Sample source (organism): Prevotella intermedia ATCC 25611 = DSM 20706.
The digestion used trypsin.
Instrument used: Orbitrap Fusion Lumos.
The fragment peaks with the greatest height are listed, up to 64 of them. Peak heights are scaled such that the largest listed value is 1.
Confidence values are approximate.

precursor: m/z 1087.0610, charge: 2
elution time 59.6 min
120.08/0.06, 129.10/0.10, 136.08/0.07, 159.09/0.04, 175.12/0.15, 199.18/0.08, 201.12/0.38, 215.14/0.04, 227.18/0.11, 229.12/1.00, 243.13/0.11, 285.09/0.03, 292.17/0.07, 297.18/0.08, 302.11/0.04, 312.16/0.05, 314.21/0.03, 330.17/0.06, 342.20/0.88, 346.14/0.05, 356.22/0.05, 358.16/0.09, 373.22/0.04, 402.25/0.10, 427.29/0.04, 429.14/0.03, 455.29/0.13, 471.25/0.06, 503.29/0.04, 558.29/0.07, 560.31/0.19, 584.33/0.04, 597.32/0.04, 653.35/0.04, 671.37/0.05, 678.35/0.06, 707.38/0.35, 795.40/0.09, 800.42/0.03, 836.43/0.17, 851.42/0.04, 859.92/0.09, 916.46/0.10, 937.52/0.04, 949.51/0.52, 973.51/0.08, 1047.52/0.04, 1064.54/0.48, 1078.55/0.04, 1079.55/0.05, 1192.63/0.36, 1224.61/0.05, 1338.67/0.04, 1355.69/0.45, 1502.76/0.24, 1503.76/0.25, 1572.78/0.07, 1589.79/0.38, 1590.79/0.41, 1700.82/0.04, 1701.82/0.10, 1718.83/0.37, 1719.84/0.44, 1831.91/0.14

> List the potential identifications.
DLLIESFYKDLEFGTGGLR
Estimated confidence: very strong

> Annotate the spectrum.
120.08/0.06 immonium F, 129.10/0.10 unassigned, 136.08/0.07 immonium Y, 159.09/0.04 unassigned, 175.12/0.15 y1, 199.18/0.08 internal LL-CO, 201.12/0.38 a2, 215.14/0.04 internal IE-CO, 227.18/0.11 internal LL, 229.12/1.00 b2, 243.13/0.11 internal IE, 285.09/0.03 unassigned, 292.17/0.07 internal YK, 297.18/0.08 unassigned, 302.11/0.04 unassigned, 312.16/0.05 internal IES-H2O, 314.21/0.03 a3, 330.17/0.06 internal IES, 342.20/0.88 b3, 346.14/0.05 unassigned, 356.22/0.05 internal LIE, 358.16/0.09 internal DLE, 373.22/0.04 unassigned, 402.25/0.10 y4, 427.29/0.04 a4, 429.14/0.03 unassigned, 455.29/0.13 b4, 471.25/0.06 unassigned, 503.29/0.04 y5, 558.29/0.07 unassigned, 560.31/0.19 y6, 584.33/0.04 b5, 597.32/0.04 unassigned, 653.35/0.04 b6-H2O, 671.37/0.05 b6, 678.35/0.06 y12(2+), 707.38/0.35 y7, 795.40/0.09 y14(2+), 800.42/0.03 b7-H2O, 836.43/0.17 y8, 851.42/0.04 unassigned, 859.92/0.09 y15(2+), 916.46/0.10 y16(2+), 937.52/0.04 unassigned, 949.51/0.52 y9, 973.51/0.08 unassigned, 1047.52/0.04 y10-NH3, 1064.54/0.48 y10, 1078.55/0.04 precursor-NH3(2+), 1079.55/0.05 unassigned, 1192.63/0.36 y11, 1224.61/0.05 b10, 1338.67/0.04 y12-NH3, 1355.69/0.45 y12, 1502.76/0.24 y13, 1503.76/0.25 y13+i, 1572.78/0.07 y14-NH3, 1589.79/0.38 y14, 1590.79/0.41 y14+i, 1700.82/0.04 y15-H2O, 1701.82/0.10 y15-NH3, 1718.83/0.37 y15, 1719.84/0.44 y15+i, 1831.91/0.14 y16